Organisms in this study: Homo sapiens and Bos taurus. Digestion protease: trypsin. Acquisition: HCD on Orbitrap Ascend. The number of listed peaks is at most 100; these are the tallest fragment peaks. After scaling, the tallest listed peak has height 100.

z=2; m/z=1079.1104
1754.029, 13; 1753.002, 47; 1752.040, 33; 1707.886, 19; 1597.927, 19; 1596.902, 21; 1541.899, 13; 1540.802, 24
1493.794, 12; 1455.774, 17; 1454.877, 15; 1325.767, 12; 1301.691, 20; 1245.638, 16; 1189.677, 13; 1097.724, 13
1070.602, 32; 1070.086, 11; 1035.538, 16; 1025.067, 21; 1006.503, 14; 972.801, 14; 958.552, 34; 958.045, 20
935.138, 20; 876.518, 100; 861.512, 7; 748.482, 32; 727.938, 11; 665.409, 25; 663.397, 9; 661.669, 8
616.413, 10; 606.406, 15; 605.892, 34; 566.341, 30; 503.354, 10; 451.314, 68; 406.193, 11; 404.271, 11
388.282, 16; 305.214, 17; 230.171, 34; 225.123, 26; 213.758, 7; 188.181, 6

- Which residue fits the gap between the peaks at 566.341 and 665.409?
  The gap comes to 99.068. The residue that fits is valine (V), residue mass 99.068.

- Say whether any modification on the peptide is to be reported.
  Yes. Mods: acetylation on the N-terminus, a TMTpro tag on K10 and a TMTpro tag on K13.

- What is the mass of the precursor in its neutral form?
  With 1.00728 as the proton mass, (m/z − 1.00728) × 2 = 2156.206 Da.

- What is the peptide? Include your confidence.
  * (ac)-SLYPSLEDLK(tmtpro)VDK(tmtpro) (very strong, 99%)

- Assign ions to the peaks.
  y10 2+ 876.52; y1 451.31; y11 2+ isotope 958.55; y10 1752.04; precursor-NH3 2+ 1070.60; y2 566.34; b2-H2O 225.12; y3 665.41; y11 2+ 958.05; whole tag 305.21; y7 1454.88; y4 1097.72; b3 406.19; precursor-H2O 2+ 1070.09; y7 2+ 727.94

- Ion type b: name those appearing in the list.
  b3.

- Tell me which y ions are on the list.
  y1, y2, y3, y4, y7, y10 and y11.

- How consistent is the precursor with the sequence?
  The expected m/z is 1079.1186, making the error -7.6 ppm.

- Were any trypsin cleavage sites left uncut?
  1, after K10.